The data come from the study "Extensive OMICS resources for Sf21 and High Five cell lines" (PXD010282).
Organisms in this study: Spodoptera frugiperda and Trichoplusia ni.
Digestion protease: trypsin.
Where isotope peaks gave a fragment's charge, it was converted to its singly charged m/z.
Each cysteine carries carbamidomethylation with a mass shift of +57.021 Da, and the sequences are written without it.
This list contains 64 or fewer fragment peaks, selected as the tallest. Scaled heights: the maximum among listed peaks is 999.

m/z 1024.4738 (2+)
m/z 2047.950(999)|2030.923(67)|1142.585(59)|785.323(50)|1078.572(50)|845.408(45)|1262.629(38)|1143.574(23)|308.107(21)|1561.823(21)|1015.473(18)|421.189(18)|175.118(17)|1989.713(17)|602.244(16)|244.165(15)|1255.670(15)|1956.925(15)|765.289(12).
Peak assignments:
244.165 → y2
845.408 → y7
1142.585 → y10
1255.670 → y11
1078.572 → y10-CH4SO
1015.473 → parent-H2O^2
2047.950 → parent
Candidate sequences: {"VGDDCM[Oxidation]VLPTVPEDM[Oxidation]IPK": "toss-up"}